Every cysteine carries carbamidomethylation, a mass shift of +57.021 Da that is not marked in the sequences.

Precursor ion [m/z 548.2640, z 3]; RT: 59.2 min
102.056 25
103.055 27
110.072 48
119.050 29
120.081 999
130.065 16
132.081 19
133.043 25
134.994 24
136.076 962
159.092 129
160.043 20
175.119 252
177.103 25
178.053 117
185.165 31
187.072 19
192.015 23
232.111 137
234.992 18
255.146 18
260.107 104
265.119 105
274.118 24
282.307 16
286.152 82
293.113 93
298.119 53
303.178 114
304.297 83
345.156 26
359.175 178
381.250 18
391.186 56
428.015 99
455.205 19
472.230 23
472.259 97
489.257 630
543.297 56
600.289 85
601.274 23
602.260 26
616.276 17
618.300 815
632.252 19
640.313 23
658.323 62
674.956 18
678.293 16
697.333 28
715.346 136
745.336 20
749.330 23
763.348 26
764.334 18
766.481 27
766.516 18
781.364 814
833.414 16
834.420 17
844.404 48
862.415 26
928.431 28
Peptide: CVVLADGFYEWQR, 99%
Calculated monoisotopic mass: 1641.7610 Da | Explained intensity: 87% | Bond coverage: 11 of 12 | Measured neutral mass: 1641.770 Da
Annotated peaks: 102.056 Imm-E, 120.081 Imm-F, 133.043 a1, 136.076 Imm-Y, 159.092 Imm-W, 175.119 y1, 187.072 int(AD), 232.111 a2, 260.107 b2, 265.119 int(YE-CO), 286.152 y2-NH3, 293.113 int(YE), 303.178 y2, 359.175 b3, 391.186 y5(2+), 472.230 y3-NH3, 472.259 b4, 489.257 y3, 543.297 b5, 600.289 y4-H2O, 601.274 y4-NH3, 618.300 y4, 640.313 b6-H2O, 658.323 b6, 697.333 b7-H2O, 715.346 b7, 763.348 y5-H2O, 764.334 y5-NH3, 781.364 y5, 834.420 a8, 844.404 b8-H2O, 862.415 b8, 928.431 y6

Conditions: Sample organism: Homo sapiens. Experimental condition: strain: U2OS; material: cells; method: Q Exactive HF; fraction: F4. The enzyme used for digestion was trypsin. Ion dissociation was performed by HCD.